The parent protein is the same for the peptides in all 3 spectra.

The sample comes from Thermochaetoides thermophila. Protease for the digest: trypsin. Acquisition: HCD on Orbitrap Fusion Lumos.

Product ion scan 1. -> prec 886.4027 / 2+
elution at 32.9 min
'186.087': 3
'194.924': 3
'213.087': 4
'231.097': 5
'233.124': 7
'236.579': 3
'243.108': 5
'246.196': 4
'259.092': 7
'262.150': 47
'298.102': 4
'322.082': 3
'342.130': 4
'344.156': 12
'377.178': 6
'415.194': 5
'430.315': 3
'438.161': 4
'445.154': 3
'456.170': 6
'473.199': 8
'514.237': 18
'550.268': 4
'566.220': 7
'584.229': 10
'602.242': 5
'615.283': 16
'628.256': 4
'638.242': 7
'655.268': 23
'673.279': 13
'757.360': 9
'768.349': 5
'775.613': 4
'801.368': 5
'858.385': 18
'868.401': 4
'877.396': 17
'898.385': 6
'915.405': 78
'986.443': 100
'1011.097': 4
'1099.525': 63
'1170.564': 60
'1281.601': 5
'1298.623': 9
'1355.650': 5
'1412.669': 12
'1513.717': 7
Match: EETGGQALAGGWTHDSR [near certain]
Identified fragments:
'186.087': 3 "internal GQ"
'194.924': 3 "none"
'213.087': 4 "none"
'231.097': 5 "a2"
'233.124': 7 "none"
'236.579': 3 "none"
'243.108': 5 "internal GGQ"
'246.196': 4 "none"
'259.092': 7 "b2"
'262.150': 47 "y2"
'298.102': 4 "none"
'322.082': 3 "none"
'342.130': 4 "b3-18"
'344.156': 12 "internal TGGQ"
'377.178': 6 "y3"
'415.194': 5 "none"
'430.315': 3 "none"
'438.161': 4 "none"
'445.154': 3 "none"
'456.170': 6 "b5-18"
'473.199': 8 "none"
'514.237': 18 "y4"
'550.268': 4 "y10^2"
'566.220': 7 "none"
'584.229': 10 "b6-18"
'602.242': 5 "b6"
'615.283': 16 "y5"
'628.256': 4 "none"
'638.242': 7 "none"
'655.268': 23 "b7-18"
'673.279': 13 "b7"
'757.360': 9 "y15^2"
'768.349': 5 "b8-18"
'775.613': 4 "none"
'801.368': 5 "y6"
'858.385': 18 "y7"
'868.401': 4 "none"
'877.396': 17 "precursor-18^2"
'898.385': 6 "y8-17"
'915.405': 78 "y8"
'986.443': 100 "y9"
'1011.097': 4 "none"
'1099.525': 63 "y10"
'1170.564': 60 "y11"
'1281.601': 5 "y12-17"
'1298.623': 9 "y12"
'1355.650': 5 "y13"
'1412.669': 12 "y14"
'1513.717': 7 "y15"

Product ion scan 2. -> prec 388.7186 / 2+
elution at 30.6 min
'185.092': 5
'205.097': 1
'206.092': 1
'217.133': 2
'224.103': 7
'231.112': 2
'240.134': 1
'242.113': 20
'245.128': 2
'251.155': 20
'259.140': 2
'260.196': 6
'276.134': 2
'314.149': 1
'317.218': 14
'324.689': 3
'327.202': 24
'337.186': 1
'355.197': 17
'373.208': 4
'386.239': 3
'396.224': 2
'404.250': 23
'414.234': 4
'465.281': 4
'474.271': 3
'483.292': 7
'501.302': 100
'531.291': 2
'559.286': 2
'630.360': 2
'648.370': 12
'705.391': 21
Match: AGFPSGLK [near certain]
Identified fragments:
'185.092': 5 "internal PS"
'205.097': 1 "internal GF"
'206.092': 1 "none"
'217.133': 2 "internal FP-28"
'224.103': 7 "internal PSG-18"
'231.112': 2 "none"
'240.134': 1 "none"
'242.113': 20 "internal PSG"
'245.128': 2 "internal FP"
'251.155': 20 "y5^2"
'259.140': 2 "none"
'260.196': 6 "y2"
'276.134': 2 "b3"
'314.149': 1 "none"
'317.218': 14 "y3"
'324.689': 3 "y6^2"
'327.202': 24 "none"
'337.186': 1 "none"
'355.197': 17 "internal PSGL"
'373.208': 4 "none"
'386.239': 3 "y4-18"
'396.224': 2 "none"
'404.250': 23 "y4"
'414.234': 4 "none"
'465.281': 4 "none"
'474.271': 3 "none"
'483.292': 7 "y5-18"
'501.302': 100 "y5"
'531.291': 2 "none"
'559.286': 2 "none"
'630.360': 2 "y6-18"
'648.370': 12 "y6"
'705.391': 21 "y7"

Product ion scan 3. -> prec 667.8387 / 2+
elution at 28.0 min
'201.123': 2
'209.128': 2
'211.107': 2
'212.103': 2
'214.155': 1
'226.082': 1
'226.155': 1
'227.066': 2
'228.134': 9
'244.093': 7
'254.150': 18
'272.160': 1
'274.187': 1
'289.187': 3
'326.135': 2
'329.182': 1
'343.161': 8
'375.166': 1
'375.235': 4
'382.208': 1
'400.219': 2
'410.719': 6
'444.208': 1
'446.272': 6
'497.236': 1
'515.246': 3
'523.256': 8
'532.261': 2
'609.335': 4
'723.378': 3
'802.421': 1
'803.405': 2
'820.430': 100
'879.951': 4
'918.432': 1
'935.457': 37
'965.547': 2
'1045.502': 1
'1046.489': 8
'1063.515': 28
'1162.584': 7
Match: ATVQDPNYATVR [near certain]
Identified fragments:
'201.123': 2 "internal TV"
'209.128': 2 "none"
'211.107': 2 "none"
'212.103': 2 "internal PN"
'214.155': 1 "none"
'226.082': 1 "none"
'226.155': 1 "none"
'227.066': 2 "none"
'228.134': 9 "internal VQ"
'244.093': 7 "internal QD"
'254.150': 18 "b3-18"
'272.160': 1 "b3"
'274.187': 1 "y2"
'289.187': 3 "none"
'326.135': 2 "none"
'329.182': 1 "internal TVQ"
'343.161': 8 "internal VQD"
'375.166': 1 "internal PNY"
'375.235': 4 "y3"
'382.208': 1 "b4-18"
'400.219': 2 "b4"
'410.719': 6 "y7^2"
'444.208': 1 "internal TVQD"
'446.272': 6 "y4"
'497.236': 1 "b5-18"
'515.246': 3 "b5"
'523.256': 8 "y9-18^2"
'532.261': 2 "y9^2"
'609.335': 4 "y5"
'723.378': 3 "y6"
'802.421': 1 "y7-18"
'803.405': 2 "y7-17"
'820.430': 100 "y7"
'879.951': 4 "none"
'918.432': 1 "y8-17"
'935.457': 37 "y8"
'965.547': 2 "none"
'1045.502': 1 "y9-18"
'1046.489': 8 "y9-17"
'1063.515': 28 "y9"
'1162.584': 7 "y10"

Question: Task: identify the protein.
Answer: NADH dehydrogenase [ubiquinone] flavoprotein 1, mitochondrial (CTHT_0040970, G0SA46, Chaetomium thermophilum).

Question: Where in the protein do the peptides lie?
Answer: ATVQDPNYATVR (42-53), AGFPSGLK (114-121), EETGGQALAGGWTHDSR (481-497).

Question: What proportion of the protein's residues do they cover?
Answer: They cover 7% of the protein, 37 of its 507 residues.